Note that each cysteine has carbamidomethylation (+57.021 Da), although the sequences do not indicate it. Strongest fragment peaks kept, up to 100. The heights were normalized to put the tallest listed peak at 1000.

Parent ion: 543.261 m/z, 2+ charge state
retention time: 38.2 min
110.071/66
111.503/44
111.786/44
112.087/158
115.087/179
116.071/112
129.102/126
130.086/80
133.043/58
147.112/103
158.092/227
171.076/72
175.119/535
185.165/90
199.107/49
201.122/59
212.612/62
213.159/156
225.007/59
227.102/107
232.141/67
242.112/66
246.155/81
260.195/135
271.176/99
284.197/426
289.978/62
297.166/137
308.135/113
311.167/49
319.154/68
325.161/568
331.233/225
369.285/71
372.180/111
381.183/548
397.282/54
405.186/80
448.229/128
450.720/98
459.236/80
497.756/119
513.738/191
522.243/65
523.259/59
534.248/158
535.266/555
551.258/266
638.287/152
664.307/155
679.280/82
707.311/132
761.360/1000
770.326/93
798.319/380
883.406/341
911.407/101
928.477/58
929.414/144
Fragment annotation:
mz,ion
175.119,y1 +R
448.229,y3 +CL
535.266,y4 +S
664.307,y5 +E
761.360,y6 +P
381.183,y6(2+)
459.236,y7(2+) +R
325.161,b3 +[Gln->pyro-Glu]-QGR
551.258,b5 +PE
638.287,b6 +S
798.319,b7 +C
911.407,b8 +L
158.092,y1-17
271.176,y2-17
372.180,y6-18(2+)
450.720,y7-17(2+)
308.135,b3-17
405.186,b4-17
297.166,a3
523.259,a5
770.326,a7
883.406,a8
199.107,int PE-28
227.102,int PE
112.087,imm. R-17
133.043,imm. C(cam)
Candidates, best first:
1) [Gln->pyro-Glu]-QGRPESCLR (0.99)
Mods: cyclisation to pyroglutamate on the N-terminus
Calculated monoisotopic mass: 1084.5084 Da
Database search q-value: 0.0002
Protein: Solute carrier family 22 member 6 (Slc22a6, Q8VC69)
Residues: 72-80
Species: Mus musculus
Precursor neutral mass: 1084.507 Da
Order taken from the database: Q1-G2

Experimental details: Source organism: Mus musculus. The sample: genotype: wild type; material: kidney; extract: integral membrane fraction (carbonate-extracted); time: adult. Enzyme: trypsin.